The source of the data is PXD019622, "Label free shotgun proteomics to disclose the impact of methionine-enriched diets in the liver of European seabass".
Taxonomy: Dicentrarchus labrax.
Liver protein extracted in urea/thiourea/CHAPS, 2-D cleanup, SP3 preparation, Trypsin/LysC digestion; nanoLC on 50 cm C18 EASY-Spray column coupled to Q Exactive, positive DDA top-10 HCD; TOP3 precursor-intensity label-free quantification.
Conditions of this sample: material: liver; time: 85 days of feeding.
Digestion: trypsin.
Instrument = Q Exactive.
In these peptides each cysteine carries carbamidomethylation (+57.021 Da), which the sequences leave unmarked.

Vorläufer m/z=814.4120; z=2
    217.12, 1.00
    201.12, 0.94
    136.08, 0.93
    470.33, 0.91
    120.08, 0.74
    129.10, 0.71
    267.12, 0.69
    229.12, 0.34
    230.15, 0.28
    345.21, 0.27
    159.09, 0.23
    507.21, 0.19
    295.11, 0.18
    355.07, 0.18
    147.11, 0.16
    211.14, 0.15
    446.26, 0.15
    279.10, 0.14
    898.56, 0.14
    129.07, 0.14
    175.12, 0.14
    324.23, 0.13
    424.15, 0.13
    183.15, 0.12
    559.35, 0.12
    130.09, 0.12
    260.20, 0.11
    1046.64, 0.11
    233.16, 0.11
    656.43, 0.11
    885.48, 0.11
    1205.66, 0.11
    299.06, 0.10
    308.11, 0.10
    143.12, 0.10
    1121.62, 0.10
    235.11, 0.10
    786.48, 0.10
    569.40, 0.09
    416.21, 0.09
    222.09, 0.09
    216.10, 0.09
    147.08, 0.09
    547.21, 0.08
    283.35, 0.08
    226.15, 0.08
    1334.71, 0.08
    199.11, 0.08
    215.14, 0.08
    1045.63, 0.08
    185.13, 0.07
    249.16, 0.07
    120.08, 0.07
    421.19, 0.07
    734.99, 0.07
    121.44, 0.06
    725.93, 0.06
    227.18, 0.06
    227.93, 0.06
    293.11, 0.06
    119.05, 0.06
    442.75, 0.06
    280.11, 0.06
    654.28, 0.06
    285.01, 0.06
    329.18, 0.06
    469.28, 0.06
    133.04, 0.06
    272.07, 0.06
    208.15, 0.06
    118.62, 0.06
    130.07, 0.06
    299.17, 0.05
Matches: {"DLYDFSSQLLTKPT": "99%"}
Modifications: none; Elemental formula: C74H114N16O25; Matched intensity: 39%; Bonds covered: 7 of 13; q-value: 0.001; Measured neutral mass: 1626.809 Da; Residues the ladder does not order: D1-L2, Y3-D4, S6-L9, P13-T14
Fragment assignments: immonium F = 120.08, immonium Y = 136.08, y(2)-H2O+ = 199.11, a(2)+ = 201.12, y(2)+ = 217.12, b(2)+ = 229.12, internal SQL = 329.18, y(3)+ = 345.21, internal SSQL = 416.21, y(4)+ = 446.26, b(4)+ = 507.21, y(5)+ = 559.35, b(5)+ = 654.28, y(10)+ = 1121.62